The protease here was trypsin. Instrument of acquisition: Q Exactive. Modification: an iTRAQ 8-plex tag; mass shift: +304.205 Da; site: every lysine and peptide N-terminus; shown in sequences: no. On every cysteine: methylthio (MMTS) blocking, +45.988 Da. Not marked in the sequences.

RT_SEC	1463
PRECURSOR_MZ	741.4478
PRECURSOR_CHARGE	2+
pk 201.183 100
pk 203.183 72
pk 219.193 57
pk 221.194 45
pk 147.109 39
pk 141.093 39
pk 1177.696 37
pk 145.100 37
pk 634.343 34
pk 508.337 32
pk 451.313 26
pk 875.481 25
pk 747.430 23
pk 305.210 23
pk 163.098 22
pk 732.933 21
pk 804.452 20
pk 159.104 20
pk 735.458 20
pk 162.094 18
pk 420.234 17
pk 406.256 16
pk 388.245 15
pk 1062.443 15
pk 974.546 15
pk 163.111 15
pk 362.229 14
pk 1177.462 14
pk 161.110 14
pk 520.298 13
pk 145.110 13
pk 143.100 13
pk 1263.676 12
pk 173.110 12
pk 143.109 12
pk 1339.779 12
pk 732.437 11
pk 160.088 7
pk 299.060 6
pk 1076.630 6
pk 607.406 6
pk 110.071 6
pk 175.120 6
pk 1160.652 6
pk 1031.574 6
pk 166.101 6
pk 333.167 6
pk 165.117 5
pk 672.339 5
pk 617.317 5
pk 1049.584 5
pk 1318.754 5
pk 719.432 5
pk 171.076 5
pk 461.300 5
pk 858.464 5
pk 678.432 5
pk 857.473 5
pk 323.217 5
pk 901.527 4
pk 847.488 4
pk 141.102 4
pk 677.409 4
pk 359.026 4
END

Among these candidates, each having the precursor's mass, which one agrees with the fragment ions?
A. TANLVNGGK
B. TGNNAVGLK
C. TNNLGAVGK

C = TNNLGAVGK.

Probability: 99%
Peak identities:
  305.210 whole tag
  406.256 b1
  451.313 y1
  508.337 y2
  520.298 b2
  607.406 y3
  617.317 b3-NH3
  634.343 b3
  678.432 y4
  719.432 a4
  732.437 parent-H2O 2+
  732.933 parent-NH3 2+
  735.458 y5
  747.430 b4
  804.452 b5
  847.488 a6
  857.473 b6-H2O
  858.464 b6-NH3
  875.481 b6
  974.546 b7
  1031.574 b8
  1076.630 y8